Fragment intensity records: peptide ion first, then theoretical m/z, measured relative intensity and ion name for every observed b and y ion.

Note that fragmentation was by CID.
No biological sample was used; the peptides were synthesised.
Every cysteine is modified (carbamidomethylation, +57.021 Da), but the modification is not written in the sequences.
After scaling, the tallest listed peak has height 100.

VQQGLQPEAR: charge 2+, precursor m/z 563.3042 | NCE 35
175.12 1 y1
228.13 27 b2
246.16 7 y2
300.66 1 y5++
356.19 13 b3
357.20 2 y6++
375.20 1 y3
385.71 1 y7++
413.21 3 b4
472.25 100 y4
526.30 19 b5
600.31 37 y5
654.36 45 b6
713.39 9 y6
751.41 1 b7
770.42 48 y7
880.45 5 b8
898.47 79 y8
951.49 3 b9
1026.53 1 y9

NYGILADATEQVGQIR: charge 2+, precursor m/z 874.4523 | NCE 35
278.11 2 b2
288.20 8 y2
335.14 10 b3
416.26 13 y3
448.22 9 b4
473.28 46 y4
501.27 2 y9++
561.30 9 b5
572.35 22 y5
594.30 16 y11++
632.34 8 b6
650.85 2 y12++
700.41 21 y6
707.39 4 y13++
747.37 9 b7
817.43 100 y15++
818.40 13 b8
829.45 26 y7
919.45 7 b9
930.50 28 y8
1001.54 19 y9
1048.49 10 b10
1116.56 37 y10
1176.55 15 b11
1187.60 29 y11
1275.62 41 b12
1300.69 43 y12
1332.64 15 b13
1413.77 3 y13
1460.70 17 b14
1470.79 4 y14
1573.79 14 b15
1633.85 1 y15

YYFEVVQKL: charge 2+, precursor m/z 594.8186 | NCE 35
244.17 1 y4++
260.20 16 y2
293.70 1 y5++
327.13 40 b2
358.22 1 y6++
388.26 15 y3
431.76 5 y7++
474.20 12 b3
487.32 27 y4
513.29 3 y8++
529.27 59 b8++
586.39 30 y5
603.24 10 b4
702.31 48 b5
715.43 24 y6
801.38 35 b6
862.50 100 y7
929.44 47 b7
1025.57 3 y8
1057.54 20 b8

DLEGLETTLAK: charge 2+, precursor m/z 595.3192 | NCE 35
218.15 6 y2
229.12 27 b2
267.17 1 y5++
331.23 7 y3
331.69 7 y6++
358.16 22 b3
388.23 1 y7++
415.18 8 b4
416.74 1 y8++
432.28 17 y4
481.26 32 y9++
528.27 42 b5
533.33 29 y5
537.81 4 y10++
657.31 15 b6
662.37 82 y6
758.36 11 b7
775.46 16 y7
832.48 100 y8
859.40 5 b8
961.52 67 y9
972.49 8 b9
1043.53 12 b10
1074.60 1 y10

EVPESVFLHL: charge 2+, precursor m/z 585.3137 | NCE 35
229.12 3 b2
269.16 2 y2
326.17 1 b3
358.21 1 y6++
382.24 1 y3
422.73 1 y7++
455.21 1 b4
471.26 100 y8++
519.77 2 b9++
520.79 1 y9++
529.31 13 y4
542.25 1 b5
628.38 2 y5
641.31 1 b6
715.41 2 y6
788.38 1 b7
844.46 1 y7
901.47 1 b8
941.51 13 y8
1038.53 1 b9
1040.58 1 y9

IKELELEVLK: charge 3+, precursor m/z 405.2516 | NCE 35
147.11 20 y1
180.14 3 y3++
186.12 4 b3++
242.19 13 b2
242.66 13 b4++
244.66 6 y4++
260.20 19 y2
301.20 62 y5++
307.18 46 b5++
359.27 73 y3
363.72 45 b6++
365.72 8 y6++
371.23 8 b3
422.26 6 y7++
428.24 17 b7++
477.78 8 b8++
484.31 16 b4
486.78 7 y8++
488.31 100 y4
534.32 7 b9++
550.83 70 y9++
601.39 84 y5
613.36 52 b5
726.44 12 b6
730.43 5 y6
843.52 1 y7
855.48 2 b7
954.55 4 b8
972.56 1 y8

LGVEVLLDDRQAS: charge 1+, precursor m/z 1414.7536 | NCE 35
399.22 1 b4
461.25 46 y4
498.29 4 b5
576.27 100 y5
611.38 9 b6
691.30 11 y6
724.46 5 b7
804.38 5 y7
839.49 3 b8
917.47 7 y8
954.51 4 b9
1016.54 60 y9
1110.62 45 b10
1145.58 4 y10
1238.67 20 b11
1244.65 10 y11
1301.67 5 y12
1309.71 55 b12

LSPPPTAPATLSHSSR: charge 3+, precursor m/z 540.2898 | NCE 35
175.10 1 y3++
175.12 1 y1
201.12 8 b2
262.15 1 y2
298.18 1 b3
349.18 1 y3
395.23 1 b4
478.25 1 y9++
492.28 1 b5
564.29 1 y11++
573.27 1 y5
593.33 1 b6
612.82 2 y12++
661.35 24 y13++
664.37 1 b7
679.36 1 b14++
686.36 1 y6
709.87 100 y14++
722.88 1 b15++
753.39 3 y15++
787.41 1 y7
832.46 1 b9
933.50 1 b10
955.50 1 y9
1127.58 1 y11
1224.63 1 y12
1321.69 1 y13

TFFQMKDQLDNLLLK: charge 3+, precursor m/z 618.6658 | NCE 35
187.14 1 y3++
249.12 8 b2
260.20 1 y2
358.22 1 y6++
373.28 1 y3
392.20 1 b6++
396.19 2 b3
414.76 2 y7++
449.71 1 b7++
478.79 1 y8++
486.36 1 y4
513.74 2 b8++
524.25 2 b4
536.31 13 y9++
570.28 3 b9++
600.35 15 y10++
600.41 15 y5
655.29 2 b5
665.87 10 y11++
684.82 1 b11++
715.43 7 y6
729.90 13 y12++
741.36 3 b12++
783.39 1 b6
797.90 2 b13++
803.44 100 y13++
828.52 3 y7
854.44 3 b14++
876.97 1 y14++
898.41 1 b7
956.58 1 y8
1026.47 1 b8
1071.60 1 y9
1139.56 1 b9
1199.70 1 y10
1254.58 1 b10
1330.74 1 y11
1368.63 1 b11